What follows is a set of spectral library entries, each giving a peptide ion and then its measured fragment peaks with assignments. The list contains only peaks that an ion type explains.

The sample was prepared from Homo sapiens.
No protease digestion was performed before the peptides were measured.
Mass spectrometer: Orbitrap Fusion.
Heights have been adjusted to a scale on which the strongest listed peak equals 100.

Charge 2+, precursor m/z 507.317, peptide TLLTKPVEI
132.102 7 y1
187.145 100 a2
197.129 14 b2-18
199.181 2 internal LL-28
212.140 1 internal TK-18
215.139 27 b2
227.176 1 internal LL
229.120 1 internal VE
230.151 6 internal TK
243.135 13 y2-18
261.145 5 y2
325.225 6 internal KPV
326.172 17 internal PVE
328.224 3 b3
343.235 2 internal LTK
360.214 1 y3
411.262 2 b4-18
426.273 1 internal TKPV
429.272 2 b4
439.256 4 y4-18
440.289 2 internal LTKP
454.268 7 internal KPVE
457.267 44 y4
539.358 5 b5-18
567.352 3 y5-18
585.363 14 y5
668.400 10 y6-18
686.411 18 y6
753.488 2 b7
781.484 6 y7-18
799.495 30 y7
882.532 3 b8
912.581 1 y8
ID confidence: 0.99

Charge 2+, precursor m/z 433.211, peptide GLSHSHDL
110.071 15 imm H
132.102 4 y1
143.117 100 a2
171.113 14 b2
247.129 14 y2
304.643 6 y5^2
310.150 8 b6^2
312.130 8 internal SHS
340.125 14 internal SHD
384.189 32 y3
471.221 24 y4
695.308 14 y6
734.322 10 b7
ID confidence: 0.99

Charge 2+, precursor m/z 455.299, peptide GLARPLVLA
143.118 7 a2
171.113 2 b2
183.150 2 internal PL-28
203.139 13 y2
211.144 3 internal PL
310.213 1 internal PLV
398.251 12 b4
580.394 21 a6
591.363 2 b6-17
608.389 40 b6
668.446 1 y6
679.461 100 a7
690.428 1 b7-17
707.457 90 b7
739.482 8 y7
792.545 15 a8
820.540 6 b8
ID confidence: 0.99